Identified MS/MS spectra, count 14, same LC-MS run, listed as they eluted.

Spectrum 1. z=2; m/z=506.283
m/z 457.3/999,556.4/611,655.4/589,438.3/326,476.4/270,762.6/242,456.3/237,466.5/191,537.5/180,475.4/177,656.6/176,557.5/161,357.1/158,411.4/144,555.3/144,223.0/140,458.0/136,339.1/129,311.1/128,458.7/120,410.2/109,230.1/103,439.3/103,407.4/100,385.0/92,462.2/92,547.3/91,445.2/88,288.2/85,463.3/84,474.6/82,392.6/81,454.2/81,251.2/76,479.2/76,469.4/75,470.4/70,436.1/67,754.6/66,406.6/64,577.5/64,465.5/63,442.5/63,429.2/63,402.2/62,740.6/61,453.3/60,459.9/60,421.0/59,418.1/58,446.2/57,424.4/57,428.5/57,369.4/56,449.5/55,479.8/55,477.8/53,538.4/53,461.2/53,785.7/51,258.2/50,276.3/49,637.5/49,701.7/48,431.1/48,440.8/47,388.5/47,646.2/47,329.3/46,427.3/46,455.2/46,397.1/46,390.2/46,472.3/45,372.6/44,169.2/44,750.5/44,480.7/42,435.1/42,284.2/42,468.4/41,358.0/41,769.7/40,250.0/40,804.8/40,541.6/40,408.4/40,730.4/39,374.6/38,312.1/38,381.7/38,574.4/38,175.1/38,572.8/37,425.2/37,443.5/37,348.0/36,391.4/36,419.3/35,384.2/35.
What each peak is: 169.2 (b2-H2O) | 175.1 (y1) | 230.1 (a3) | 258.2 (b3) | 357.1 (b4) | 358.0 (b4 isotope) | 438.3 (b5-H2O) | 456.3 (b5) | 457.3 (y4) | 555.3 (b6) | 556.4 (y5) | 557.5 (y5 isotope) | 655.4 (y6) | 656.6 (y6 isotope)
Possible peptides:
#1 EGAVVVPANR (99%)
Neutral mass: 1010.551 Da

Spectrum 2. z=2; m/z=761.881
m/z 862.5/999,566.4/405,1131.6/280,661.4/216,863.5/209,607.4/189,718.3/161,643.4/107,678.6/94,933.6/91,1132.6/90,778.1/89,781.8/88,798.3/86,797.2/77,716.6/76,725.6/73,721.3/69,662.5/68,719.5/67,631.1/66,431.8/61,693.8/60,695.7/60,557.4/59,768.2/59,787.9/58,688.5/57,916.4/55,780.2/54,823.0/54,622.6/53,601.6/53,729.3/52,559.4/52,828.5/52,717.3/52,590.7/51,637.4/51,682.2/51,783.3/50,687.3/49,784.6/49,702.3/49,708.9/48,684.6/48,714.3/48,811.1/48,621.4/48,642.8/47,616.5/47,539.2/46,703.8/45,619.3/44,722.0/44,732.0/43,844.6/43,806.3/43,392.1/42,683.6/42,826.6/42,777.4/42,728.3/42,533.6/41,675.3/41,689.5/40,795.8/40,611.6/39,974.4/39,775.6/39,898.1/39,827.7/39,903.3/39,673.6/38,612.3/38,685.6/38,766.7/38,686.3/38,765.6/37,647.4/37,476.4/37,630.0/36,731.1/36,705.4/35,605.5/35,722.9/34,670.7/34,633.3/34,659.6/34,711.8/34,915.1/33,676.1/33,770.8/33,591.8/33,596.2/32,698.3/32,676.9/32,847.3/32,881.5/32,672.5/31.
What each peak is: 566.4 (y11 2+) | 607.4 (y5) | 643.4 (b6-H2O) | 661.4 (b6) | 662.5 (b6 isotope) | 678.6 (y6) | 862.5 (y8) | 863.5 (y8 isotope) | 916.4 (b9) | 933.6 (y9) | 1131.6 (y11) | 1132.6 (y11 isotope)
Possible peptides:
#1 VYEPTAPSAPSTFR (99%)
Neutral mass: 1521.747 Da

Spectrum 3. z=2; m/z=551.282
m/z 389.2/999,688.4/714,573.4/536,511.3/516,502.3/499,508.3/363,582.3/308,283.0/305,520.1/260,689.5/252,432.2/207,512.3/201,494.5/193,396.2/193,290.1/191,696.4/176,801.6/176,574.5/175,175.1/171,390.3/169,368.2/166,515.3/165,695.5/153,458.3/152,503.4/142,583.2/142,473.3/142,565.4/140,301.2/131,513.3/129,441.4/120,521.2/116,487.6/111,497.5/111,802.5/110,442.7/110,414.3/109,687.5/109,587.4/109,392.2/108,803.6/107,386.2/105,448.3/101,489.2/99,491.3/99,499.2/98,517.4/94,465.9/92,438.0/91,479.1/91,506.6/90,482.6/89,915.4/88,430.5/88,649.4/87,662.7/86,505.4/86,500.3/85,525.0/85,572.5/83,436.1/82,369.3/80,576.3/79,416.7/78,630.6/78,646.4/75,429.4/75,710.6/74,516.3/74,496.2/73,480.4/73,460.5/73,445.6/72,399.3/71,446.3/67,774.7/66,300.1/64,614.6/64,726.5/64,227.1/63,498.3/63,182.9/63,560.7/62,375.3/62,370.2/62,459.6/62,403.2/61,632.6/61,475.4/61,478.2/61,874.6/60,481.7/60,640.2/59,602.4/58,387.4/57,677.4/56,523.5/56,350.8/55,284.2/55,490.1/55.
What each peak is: 175.1 (y1) | 283.0 (b3-H2O) | 290.1 (y2) | 301.2 (b3) | 386.2 (a4) | 389.2 (y3) | 390.3 (y3 isotope) | 396.2 (b4-H2O) | 414.3 (b4) | 458.3 (y8 2+) | 502.3 (y4) | 503.4 (y4 isotope) | 511.3 (b5-H2O) | 512.3 (b5-H2O isotope) | 573.4 (y5) | 574.5 (y5 isotope) | 582.3 (b6-H2O) | 583.2 (b6-H2O isotope) | 688.4 (y6) | 689.5 (y6 isotope) | 696.4 (b7-NH3) | 801.6 (y7) | 802.5 (y7 isotope) | 915.4 (y8)
Possible peptides:
#1 EGNLDAIVDR (99%)
Neutral mass: 1100.549 Da

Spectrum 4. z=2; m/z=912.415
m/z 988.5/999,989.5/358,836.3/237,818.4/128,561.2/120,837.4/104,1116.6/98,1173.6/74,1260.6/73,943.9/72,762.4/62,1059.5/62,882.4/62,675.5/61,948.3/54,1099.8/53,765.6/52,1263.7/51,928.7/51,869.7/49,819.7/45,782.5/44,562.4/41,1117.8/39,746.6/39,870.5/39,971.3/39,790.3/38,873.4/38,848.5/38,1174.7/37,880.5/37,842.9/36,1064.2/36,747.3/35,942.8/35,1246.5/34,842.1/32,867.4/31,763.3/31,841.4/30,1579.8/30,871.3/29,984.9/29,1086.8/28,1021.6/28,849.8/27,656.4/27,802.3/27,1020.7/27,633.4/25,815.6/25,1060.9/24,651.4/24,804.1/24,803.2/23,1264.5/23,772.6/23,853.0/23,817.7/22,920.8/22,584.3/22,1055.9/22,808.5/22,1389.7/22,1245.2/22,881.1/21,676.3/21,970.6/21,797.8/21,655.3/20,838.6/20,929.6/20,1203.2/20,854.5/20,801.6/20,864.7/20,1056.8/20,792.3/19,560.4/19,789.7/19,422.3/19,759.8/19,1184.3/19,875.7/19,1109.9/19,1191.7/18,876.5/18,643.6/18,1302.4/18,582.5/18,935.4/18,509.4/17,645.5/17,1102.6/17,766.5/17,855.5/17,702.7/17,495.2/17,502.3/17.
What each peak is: 561.2 (y5) | 562.4 (y5 isotope) | 651.4 (b6) | 675.5 (y6) | 676.3 (y6 isotope) | 747.3 (b8-H2O) | 762.4 (y7) | 763.3 (y7 isotope) | 818.4 (b9-H2O) | 836.3 (b9) | 837.4 (b9 isotope) | 841.4 (y16 2+) | 873.4 (y8-H2O) | 988.5 (y9) | 989.5 (y9 isotope) | 1059.5 (y10) | 1116.6 (y11) | 1173.6 (y12) | 1174.7 (y12 isotope) | 1246.5 (b13-NH3) | 1260.6 (y13) | 1263.7 (b13) | 1264.5 (b13 isotope) | 1389.7 (y14)
Possible peptides:
#1 AAYEESGGAPESNPFAAR (99%)
Neutral mass: 1822.815 Da

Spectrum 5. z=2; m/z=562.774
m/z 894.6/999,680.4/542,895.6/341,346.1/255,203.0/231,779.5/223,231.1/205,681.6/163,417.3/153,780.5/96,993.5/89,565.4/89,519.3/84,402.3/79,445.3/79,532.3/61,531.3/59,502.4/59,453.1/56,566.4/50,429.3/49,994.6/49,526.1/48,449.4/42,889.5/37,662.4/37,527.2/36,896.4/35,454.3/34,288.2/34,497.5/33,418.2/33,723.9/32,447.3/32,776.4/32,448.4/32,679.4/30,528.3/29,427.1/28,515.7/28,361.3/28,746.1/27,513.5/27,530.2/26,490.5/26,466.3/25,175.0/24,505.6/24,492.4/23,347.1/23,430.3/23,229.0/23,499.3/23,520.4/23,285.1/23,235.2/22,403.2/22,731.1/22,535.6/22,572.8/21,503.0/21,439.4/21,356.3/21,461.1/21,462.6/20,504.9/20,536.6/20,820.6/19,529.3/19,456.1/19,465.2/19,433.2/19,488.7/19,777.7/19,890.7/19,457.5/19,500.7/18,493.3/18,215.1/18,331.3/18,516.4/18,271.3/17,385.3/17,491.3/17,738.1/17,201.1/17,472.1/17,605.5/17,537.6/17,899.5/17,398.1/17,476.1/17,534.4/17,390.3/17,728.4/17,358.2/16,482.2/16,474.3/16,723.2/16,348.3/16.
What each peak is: 203.0 (a2) | 231.1 (b2) | 288.2 (y2) | 346.1 (b3) | 402.3 (y3) | 403.2 (y3 isotope) | 417.3 (a4) | 445.3 (b4) | 532.3 (a5) | 565.4 (y4) | 662.4 (y5-H2O) | 680.4 (y5) | 681.6 (y5 isotope) | 779.5 (y6) | 780.5 (y6 isotope) | 894.6 (y7) | 895.6 (y7 isotope) | 993.5 (y8) | 994.6 (y8 isotope)
Possible peptides:
#1 MVDVDYNLR (99%)
Neutral mass: 1123.533 Da

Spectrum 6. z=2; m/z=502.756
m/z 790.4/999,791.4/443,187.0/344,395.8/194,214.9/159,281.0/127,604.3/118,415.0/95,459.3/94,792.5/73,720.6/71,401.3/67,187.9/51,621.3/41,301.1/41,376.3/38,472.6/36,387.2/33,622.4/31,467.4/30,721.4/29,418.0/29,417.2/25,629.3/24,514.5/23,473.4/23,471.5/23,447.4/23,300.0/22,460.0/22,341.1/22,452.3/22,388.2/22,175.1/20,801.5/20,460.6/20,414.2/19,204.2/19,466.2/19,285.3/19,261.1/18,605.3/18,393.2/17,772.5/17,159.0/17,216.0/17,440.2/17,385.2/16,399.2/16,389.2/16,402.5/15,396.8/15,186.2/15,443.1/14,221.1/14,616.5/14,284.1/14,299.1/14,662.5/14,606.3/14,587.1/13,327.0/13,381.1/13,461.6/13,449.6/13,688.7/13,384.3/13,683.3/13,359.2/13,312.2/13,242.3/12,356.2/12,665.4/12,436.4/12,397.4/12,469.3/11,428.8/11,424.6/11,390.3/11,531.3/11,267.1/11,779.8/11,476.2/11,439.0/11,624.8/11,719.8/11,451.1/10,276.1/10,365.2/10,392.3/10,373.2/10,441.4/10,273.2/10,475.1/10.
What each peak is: 187.0 (a2) | 214.9 (b2) | 301.1 (y3-H2O) | 376.3 (y4) | 395.8 (y7 2+) | 401.3 (b3) | 402.5 (b3 isotope) | 452.3 (y8 2+) | 604.3 (y6) | 605.3 (y6 isotope) | 629.3 (b5) | 790.4 (y7) | 791.4 (y7 isotope)
Possible peptides:
#1 TIWLDGDGK (99%)
Neutral mass: 1003.497 Da

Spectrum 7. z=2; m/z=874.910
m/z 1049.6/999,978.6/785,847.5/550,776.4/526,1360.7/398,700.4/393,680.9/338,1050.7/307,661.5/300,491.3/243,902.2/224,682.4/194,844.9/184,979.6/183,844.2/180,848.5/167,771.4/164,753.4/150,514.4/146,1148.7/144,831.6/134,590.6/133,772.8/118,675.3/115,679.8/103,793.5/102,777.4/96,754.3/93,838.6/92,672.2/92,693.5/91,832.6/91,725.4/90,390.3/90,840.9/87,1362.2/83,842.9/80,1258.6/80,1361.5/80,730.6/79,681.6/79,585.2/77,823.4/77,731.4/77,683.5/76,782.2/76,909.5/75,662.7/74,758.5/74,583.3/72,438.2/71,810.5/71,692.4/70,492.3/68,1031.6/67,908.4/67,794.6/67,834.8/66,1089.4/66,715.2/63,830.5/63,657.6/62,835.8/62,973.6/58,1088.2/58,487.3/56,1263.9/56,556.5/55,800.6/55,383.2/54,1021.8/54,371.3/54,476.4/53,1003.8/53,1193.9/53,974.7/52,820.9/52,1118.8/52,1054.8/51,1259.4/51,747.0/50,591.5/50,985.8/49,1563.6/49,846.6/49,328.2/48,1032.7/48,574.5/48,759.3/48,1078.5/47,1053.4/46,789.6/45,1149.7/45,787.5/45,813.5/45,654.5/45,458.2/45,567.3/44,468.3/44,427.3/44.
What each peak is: 371.3 (b4-H2O) | 390.3 (y3) | 458.2 (a5) | 468.3 (b5-H2O) | 491.3 (y4) | 492.3 (y4 isotope) | 583.3 (b6-H2O) | 590.6 (y5) | 591.5 (y5 isotope) | 661.5 (y6) | 680.9 (y13 2+) | 682.4 (b7-H2O) | 683.5 (b7-H2O isotope) | 700.4 (b7) | 753.4 (b8-H2O) | 754.3 (b8-H2O isotope) | 758.5 (y7-H2O) | 771.4 (b8) | 776.4 (y7) | 777.4 (y7 isotope) | 830.5 (y8-NH3) | 831.6 (y16 2+) | 847.5 (y8) | 848.5 (y8 isotope) | 973.6 (b10) | 978.6 (y9) | 979.6 (y9 isotope) | 1031.6 (y10-H2O) | 1032.7 (y10-H2O isotope) | 1049.6 (y10) | 1050.7 (y10 isotope) | 1148.7 (y11) | 1149.7 (y11 isotope) | 1258.6 (b13) | 1360.7 (y13)
Possible peptides:
#1 SVSDPDVAMADAVTNTR (99%)
Neutral mass: 1747.805 Da

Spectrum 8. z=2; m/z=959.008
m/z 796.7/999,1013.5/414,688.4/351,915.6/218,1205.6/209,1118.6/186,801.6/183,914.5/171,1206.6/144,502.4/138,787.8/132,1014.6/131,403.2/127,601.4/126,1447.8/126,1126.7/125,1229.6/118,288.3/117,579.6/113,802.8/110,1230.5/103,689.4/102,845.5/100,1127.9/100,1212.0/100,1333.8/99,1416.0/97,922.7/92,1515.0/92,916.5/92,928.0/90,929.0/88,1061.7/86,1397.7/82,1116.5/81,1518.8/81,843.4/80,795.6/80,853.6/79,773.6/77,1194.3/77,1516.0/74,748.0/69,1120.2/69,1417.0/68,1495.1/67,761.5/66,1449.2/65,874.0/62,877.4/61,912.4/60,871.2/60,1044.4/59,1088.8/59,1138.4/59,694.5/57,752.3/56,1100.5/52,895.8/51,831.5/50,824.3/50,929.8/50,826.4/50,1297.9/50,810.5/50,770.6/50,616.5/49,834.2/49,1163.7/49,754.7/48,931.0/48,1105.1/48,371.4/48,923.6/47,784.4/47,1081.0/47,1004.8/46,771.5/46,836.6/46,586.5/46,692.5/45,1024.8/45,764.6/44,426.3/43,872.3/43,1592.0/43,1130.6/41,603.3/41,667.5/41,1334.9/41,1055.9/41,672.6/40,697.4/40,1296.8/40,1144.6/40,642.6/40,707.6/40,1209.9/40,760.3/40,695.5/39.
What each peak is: 288.3 (y2) | 371.4 (a4) | 403.2 (y3) | 502.4 (y4) | 601.4 (y5) | 667.5 (y12 2+) | 688.4 (y6) | 689.4 (y6 isotope) | 694.5 (b7-H2O) | 784.4 (y7-NH3) | 795.6 (y15 2+) | 801.6 (y7) | 802.8 (y7 isotope) | 914.5 (y8) | 1061.7 (y9) | 1116.5 (b11) | 1118.6 (y10) | 1205.6 (y11) | 1206.6 (y11 isotope) | 1229.6 (b12) | 1230.5 (b12 isotope) | 1333.8 (y12) | 1334.9 (y12 isotope) | 1397.7 (b14-H2O) | 1416.0 (b14) | 1417.0 (b14 isotope) | 1447.8 (y13) | 1515.0 (b15) | 1516.0 (b15 isotope) | 1518.8 (y14)
Possible peptides:
#1 EVVAANQSGM(ox)ILSVVDLR (99%)
Neutral mass: 1916.001 Da

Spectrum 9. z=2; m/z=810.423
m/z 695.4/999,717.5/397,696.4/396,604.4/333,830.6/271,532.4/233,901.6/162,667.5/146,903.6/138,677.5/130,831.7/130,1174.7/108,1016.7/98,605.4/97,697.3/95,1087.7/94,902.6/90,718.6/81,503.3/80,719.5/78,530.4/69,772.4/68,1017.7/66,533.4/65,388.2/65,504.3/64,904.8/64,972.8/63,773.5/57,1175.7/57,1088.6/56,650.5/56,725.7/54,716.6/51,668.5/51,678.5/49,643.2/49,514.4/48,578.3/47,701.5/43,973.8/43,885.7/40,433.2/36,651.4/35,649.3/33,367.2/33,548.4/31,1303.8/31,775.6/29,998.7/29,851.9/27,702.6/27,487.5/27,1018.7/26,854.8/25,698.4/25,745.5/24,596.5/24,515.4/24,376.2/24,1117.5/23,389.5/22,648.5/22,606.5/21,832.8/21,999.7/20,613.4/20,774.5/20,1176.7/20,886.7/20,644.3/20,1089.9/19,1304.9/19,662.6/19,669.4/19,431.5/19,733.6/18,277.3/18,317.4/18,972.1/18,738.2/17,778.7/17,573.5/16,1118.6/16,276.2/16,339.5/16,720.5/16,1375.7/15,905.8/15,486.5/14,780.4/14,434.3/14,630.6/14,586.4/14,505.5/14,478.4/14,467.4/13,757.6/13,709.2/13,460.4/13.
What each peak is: 388.2 (y4) | 503.3 (y5) | 533.4 (b5) | 604.4 (y6) | 605.4 (y6 isotope) | 648.5 (b6) | 701.5 (b7-H2O) | 717.5 (y7) | 718.6 (y7 isotope) | 719.5 (b7) | 720.5 (b7 isotope) | 772.4 (b8-H2O) | 830.6 (y8) | 831.7 (y8 isotope) | 885.7 (b9-H2O) | 886.7 (b9-H2O isotope) | 901.6 (y9) | 902.6 (y9 isotope) | 903.6 (b9) | 904.8 (b9 isotope) | 972.8 (y10) | 973.8 (y10 isotope) | 998.7 (b10-H2O) | 1016.7 (b10) | 1017.7 (b10 isotope) | 1087.7 (y11) | 1088.6 (y11 isotope) | 1174.7 (y12) | 1175.7 (y12 isotope) | 1303.8 (b13) | 1304.9 (b13 isotope)
Possible peptides:
#1 GLFQSDAALITDAAAR (99%)
Neutral mass: 1618.831 Da

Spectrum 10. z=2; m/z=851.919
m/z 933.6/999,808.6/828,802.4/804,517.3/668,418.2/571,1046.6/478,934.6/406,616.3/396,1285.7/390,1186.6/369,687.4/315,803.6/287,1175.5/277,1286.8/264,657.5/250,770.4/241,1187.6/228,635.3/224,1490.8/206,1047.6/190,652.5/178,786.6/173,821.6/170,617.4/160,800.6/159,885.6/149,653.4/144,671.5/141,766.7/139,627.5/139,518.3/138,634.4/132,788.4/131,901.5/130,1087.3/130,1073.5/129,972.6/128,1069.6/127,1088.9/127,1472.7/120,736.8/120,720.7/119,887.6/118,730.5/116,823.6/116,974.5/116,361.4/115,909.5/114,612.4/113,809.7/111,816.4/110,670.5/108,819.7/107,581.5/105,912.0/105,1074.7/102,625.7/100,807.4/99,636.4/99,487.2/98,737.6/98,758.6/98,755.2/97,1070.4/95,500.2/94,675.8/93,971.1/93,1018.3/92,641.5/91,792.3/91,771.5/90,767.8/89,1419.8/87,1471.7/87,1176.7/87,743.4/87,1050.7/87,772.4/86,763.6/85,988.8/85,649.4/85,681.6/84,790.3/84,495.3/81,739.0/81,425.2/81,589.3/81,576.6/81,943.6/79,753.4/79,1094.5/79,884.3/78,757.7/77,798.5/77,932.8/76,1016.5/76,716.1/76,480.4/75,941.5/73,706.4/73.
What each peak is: 418.2 (y4) | 500.2 (y5-NH3 or a5) | 517.3 (y5) | 518.3 (y5 isotope) | 616.3 (y6) | 617.4 (y6 isotope) | 687.4 (y7) | 753.4 (b7-NH3) | 770.4 (b7) | 771.5 (b7 isotope) | 802.4 (y8) | 803.6 (y8 isotope) | 901.5 (b8) | 933.6 (y9) | 934.6 (y9 isotope) | 1016.5 (b9) | 1046.6 (y10) | 1047.6 (y10 isotope) | 1069.6 (b10-H2O) | 1070.4 (b10-H2O isotope) | 1186.6 (b11) | 1187.6 (b11 isotope) | 1285.7 (b12) | 1286.8 (b12 isotope) | 1419.8 (y13) | 1471.7 (b14) | 1472.7 (y14-H2O) | 1490.8 (y14)
Possible peptides:
#1 LVADEELMDAVVGEGR (99%)
Neutral mass: 1701.823 Da

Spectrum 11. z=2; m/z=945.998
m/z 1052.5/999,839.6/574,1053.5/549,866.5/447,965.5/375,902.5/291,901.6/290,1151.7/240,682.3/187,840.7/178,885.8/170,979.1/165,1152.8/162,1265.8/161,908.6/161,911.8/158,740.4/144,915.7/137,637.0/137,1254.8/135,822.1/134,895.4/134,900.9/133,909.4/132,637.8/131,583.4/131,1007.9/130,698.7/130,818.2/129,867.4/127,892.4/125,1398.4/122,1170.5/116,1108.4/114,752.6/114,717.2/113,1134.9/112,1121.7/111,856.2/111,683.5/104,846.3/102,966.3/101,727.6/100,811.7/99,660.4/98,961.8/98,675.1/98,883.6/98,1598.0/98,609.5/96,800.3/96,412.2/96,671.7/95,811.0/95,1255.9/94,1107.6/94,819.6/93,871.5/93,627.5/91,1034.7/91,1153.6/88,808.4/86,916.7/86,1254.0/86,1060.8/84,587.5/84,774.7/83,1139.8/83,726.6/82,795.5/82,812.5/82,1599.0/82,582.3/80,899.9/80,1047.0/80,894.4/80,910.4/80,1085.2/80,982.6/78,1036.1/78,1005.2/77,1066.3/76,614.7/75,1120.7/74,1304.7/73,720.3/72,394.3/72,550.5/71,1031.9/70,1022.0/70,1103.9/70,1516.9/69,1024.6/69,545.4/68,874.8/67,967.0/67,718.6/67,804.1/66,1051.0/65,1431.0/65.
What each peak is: 609.5 (b6-H2O) | 627.5 (b6) | 740.4 (b7) | 752.6 (y6) | 839.6 (b8) | 840.7 (b8 isotope) | 866.5 (y7) | 867.4 (y7 isotope) | 965.5 (y8) | 966.3 (y8 isotope) | 1052.5 (y9) | 1053.5 (y9 isotope) | 1121.7 (b11-H2O) | 1139.8 (b11) | 1151.7 (y10) | 1152.8 (y10 isotope) | 1254.8 (b12) | 1255.9 (b12 isotope) | 1598.0 (b15) | 1599.0 (b15 isotope)
Possible peptides:
#1 GVDEILLVSVNDPFVM(ox)K (99%)
Neutral mass: 1889.981 Da

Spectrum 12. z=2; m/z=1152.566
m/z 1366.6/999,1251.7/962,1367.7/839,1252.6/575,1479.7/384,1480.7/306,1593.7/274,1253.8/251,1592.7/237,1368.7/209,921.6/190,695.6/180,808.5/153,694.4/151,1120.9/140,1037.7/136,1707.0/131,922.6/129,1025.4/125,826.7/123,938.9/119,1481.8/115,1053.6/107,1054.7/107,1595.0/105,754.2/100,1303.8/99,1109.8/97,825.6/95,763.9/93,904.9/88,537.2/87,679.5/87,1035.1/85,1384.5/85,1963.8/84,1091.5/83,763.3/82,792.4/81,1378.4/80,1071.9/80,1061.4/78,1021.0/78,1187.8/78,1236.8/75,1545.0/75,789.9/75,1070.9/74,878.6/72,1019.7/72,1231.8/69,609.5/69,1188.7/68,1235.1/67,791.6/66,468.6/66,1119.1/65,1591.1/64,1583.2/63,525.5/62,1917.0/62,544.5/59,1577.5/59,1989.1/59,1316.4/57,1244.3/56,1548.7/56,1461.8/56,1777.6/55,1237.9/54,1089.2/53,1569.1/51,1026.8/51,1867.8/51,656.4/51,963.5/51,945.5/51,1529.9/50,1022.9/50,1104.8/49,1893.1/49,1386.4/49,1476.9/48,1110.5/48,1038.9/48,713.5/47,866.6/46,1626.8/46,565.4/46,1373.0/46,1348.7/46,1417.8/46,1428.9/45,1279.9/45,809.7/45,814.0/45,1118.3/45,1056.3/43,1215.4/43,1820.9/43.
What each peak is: 679.5 (y5) | 694.4 (b7-H2O) | 695.6 (b7-NH3) | 808.5 (b8-NH3) | 809.7 (b8-NH3 isotope) | 825.6 (b8) | 878.6 (y7) | 921.6 (b9-NH3) | 922.6 (b9-NH3 isotope) | 1025.4 (y8) | 1053.6 (b10) | 1251.7 (y10) | 1252.6 (y10 isotope) | 1348.7 (y11-H2O) | 1366.6 (y11) | 1367.7 (y11 isotope) | 1461.8 (y12-H2O) | 1479.7 (y12) | 1480.7 (y12 isotope) | 1592.7 (y13) | 1593.7 (y13 isotope) | 1867.8 (b17)
Possible peptides:
#1 NGELANLLIDPEFAQEIM(ox)DR (90%)
Neutral mass: 2303.117 Da

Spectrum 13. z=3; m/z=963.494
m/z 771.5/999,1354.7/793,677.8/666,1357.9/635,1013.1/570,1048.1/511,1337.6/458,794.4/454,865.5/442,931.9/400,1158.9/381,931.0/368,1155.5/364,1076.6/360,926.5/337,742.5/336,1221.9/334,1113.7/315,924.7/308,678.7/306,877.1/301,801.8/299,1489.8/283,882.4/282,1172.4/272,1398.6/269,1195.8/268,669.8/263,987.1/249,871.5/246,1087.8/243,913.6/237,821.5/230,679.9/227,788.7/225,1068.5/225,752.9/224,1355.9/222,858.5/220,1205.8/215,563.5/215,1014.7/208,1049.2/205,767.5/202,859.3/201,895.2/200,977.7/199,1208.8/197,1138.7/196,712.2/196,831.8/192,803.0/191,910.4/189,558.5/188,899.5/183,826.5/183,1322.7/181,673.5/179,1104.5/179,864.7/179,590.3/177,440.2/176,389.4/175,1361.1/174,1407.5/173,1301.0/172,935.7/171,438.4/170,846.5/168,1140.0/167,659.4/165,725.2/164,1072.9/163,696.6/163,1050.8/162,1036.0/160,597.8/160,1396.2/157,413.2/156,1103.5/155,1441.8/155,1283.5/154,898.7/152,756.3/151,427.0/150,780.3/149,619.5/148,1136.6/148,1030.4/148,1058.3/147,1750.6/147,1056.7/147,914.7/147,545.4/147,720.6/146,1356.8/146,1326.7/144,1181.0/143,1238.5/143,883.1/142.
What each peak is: 677.8 (y13 2+) | 742.5 (y14 2+) | 771.5 (y7) | 794.4 (b7) | 858.5 (y8) | 865.5 (b8) | 913.6 (y17 2+) | 1048.1 (y20 2+) | 1050.8 (b20-H2O 2+) | 1155.5 (y22 2+) | 1354.7 (y13) | 1355.9 (y13 isotope) | 1357.9 (b26 2+)
Possible peptides:
#1 DYDSVTLAVVDNIEPVAQTSGNAIQLR (90%)
Neutral mass: 2887.460 Da

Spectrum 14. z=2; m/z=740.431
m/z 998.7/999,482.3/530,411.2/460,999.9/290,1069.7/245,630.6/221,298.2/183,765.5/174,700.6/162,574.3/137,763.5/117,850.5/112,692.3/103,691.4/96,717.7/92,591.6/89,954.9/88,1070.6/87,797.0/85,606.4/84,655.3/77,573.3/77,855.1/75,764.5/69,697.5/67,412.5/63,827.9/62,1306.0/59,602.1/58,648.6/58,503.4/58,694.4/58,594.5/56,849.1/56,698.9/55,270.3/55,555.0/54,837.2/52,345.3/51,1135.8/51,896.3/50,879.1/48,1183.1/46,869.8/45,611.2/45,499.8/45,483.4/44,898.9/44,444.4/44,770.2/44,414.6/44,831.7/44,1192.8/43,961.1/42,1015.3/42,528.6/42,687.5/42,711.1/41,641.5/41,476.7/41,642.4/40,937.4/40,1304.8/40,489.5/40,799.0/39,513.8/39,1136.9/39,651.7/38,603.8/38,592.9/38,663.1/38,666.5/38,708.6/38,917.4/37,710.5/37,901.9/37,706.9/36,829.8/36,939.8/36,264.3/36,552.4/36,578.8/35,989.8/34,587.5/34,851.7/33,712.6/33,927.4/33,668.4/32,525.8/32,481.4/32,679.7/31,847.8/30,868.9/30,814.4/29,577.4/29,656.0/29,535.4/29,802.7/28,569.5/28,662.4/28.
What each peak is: 298.2 (b3) | 345.3 (y3) | 411.2 (b4) | 444.4 (y4) | 482.3 (b5) | 483.4 (b5 isotope) | 573.3 (y5) | 630.6 (y6) | 717.7 (y7) | 763.5 (b8) | 764.5 (b8 isotope) | 850.5 (b9) | 998.7 (y10) | 1069.7 (y11) | 1070.6 (y11 isotope) | 1135.8 (b12) | 1136.9 (b12 isotope) | 1192.8 (b13)
Possible peptides:
#1 (ac)-AALLAPAISGEVGLR (99%)
Neutral mass: 1478.847 Da

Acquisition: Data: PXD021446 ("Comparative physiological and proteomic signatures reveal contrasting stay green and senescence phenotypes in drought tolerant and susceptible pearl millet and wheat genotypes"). Species in the dataset: Triticum aestivum and [Pennisetum] glaucum subsp. monodii. Comparative physiological and proteomic study of drought stress responses in drought-tolerant and susceptible genotypes of pearl millet (843-22B, ICTP8203) and wheat (White Fife, TRI 5630). Roots, leaves and seeds were collected from well-watered control and drought-stressed plants with four biological replicates per condition to define stay-green and senescence proteome signatures. SDS/phenol protein extraction, SDS-PAGE pre-fractionation, in-gel trypsin digestion; 1 µg peptides on EASY-Spray C18 50 cm column, 90 min gradient, nESI-MS/MS on LTQ Orbitrap Elite, top-20 CID data-dependent acquisition; NSAF label-free quantification. Sample conditions: extract: total protein, SDS-PAGE pre-fractionated, in-gel tryptic digest. Proteins were digested with trypsin. Instrument: LTQ Orbitrap Elite (fragmentation by CID). Fragment tolerance: 0.5 m/z.